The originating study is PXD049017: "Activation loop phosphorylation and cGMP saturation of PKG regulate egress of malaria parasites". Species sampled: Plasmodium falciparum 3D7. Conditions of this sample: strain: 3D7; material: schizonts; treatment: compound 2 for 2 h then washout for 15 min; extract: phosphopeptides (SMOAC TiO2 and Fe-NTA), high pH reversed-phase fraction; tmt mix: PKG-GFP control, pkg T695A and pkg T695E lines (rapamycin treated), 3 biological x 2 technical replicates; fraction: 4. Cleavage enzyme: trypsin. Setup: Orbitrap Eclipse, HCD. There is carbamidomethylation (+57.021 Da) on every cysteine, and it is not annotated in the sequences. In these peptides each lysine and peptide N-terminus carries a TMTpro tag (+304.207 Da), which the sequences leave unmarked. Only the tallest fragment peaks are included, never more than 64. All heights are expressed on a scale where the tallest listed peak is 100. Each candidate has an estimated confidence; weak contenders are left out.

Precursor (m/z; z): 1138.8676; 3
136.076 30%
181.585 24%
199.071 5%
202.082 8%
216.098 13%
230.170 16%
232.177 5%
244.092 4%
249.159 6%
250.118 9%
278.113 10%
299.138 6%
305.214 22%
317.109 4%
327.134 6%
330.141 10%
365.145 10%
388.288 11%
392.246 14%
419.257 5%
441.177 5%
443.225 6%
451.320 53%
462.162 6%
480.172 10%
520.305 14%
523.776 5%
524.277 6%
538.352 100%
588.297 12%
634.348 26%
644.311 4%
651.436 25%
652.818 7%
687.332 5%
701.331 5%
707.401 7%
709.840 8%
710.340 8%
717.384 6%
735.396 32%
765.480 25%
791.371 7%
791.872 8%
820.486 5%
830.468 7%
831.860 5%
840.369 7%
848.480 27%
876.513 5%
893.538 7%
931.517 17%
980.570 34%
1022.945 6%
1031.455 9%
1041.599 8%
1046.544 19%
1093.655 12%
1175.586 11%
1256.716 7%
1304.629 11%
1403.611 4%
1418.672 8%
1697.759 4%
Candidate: SQNTLT[Phospho]DEENYDSNYYISQNISK (99%)
Modifications: phosphorylation on T6 | Calculated mass: 3413.5797 Da | Precursor mass error: +0.4 ppm | Matched intensity: 76% | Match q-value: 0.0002 | Protein's organism: Plasmodium falciparum | Residues the ladder does not order: T6-Y15
Peaks accounted for: 451.320 = y1, 538.352 = y2, 651.436 = y3, 765.480 = y4, 893.538 = y5, 980.570 = y6, 1093.655 = y7, 1256.716 = y8, 392.246 = b1, 520.305 = b2, 634.348 = b3, 735.396 = b4, 848.480 = b5, 876.513 = y5-17, 717.384 = b4-18, 830.468 = b5-18, 931.517 = b6-98, 1046.544 = b7-98, 1175.586 = b8-98, 1304.629 = b9-98, 1418.672 = b10-98, 707.401 = a4, 820.486 = a5, 202.082 = internal-SN, 216.098 = internal-NT, 244.092 = internal-EN, 250.118 = internal-NY-28, 278.113 = internal-NY, 299.138 = internal-YY-28, 317.109 = internal-DSN, 327.134 = internal-YY, 330.141 = internal-SQN, 365.145 = internal-SNY, 441.177 = internal-NYY, 443.225 = internal-ISQN, 480.172 = internal-NYDS, 136.076 = imm. Y, 305.214 = cleaved tag